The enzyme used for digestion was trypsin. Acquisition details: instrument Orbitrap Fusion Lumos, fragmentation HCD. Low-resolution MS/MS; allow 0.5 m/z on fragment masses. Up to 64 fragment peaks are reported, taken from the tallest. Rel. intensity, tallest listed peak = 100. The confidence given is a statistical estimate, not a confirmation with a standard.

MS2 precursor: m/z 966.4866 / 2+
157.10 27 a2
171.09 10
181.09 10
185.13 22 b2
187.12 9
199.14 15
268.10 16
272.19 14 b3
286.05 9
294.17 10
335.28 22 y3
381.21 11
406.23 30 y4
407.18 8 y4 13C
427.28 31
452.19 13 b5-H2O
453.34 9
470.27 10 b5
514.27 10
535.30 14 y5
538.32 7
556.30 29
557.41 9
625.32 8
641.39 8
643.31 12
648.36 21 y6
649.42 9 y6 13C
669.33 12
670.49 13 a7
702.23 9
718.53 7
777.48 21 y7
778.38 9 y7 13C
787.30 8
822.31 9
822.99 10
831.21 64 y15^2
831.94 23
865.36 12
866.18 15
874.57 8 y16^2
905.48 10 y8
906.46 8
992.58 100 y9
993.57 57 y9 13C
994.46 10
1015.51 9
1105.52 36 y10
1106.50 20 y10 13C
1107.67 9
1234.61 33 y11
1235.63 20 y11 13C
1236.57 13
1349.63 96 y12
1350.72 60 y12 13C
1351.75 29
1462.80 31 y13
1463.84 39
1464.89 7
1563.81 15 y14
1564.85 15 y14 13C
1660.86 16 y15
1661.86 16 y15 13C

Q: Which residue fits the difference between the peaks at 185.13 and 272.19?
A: Observed difference: 87.06. Matching residue: serine (S). Residue mass: 87.03.

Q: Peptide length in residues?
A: It contains 18 residues.

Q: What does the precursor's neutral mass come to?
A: In daltons, 1930.959, from (m/z − 1.00728) × 2.

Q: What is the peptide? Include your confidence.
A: ALSPTIDEISQELEAGMK 99%

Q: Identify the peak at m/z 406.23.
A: m/z 406.23 is assigned as y4, that is, the last 4 residues (AGMK), charge 1+.

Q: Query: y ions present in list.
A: y3, y4, y5, y6, y7, y8, y9, y10, y11, y12, y13, y14, y15 and y16.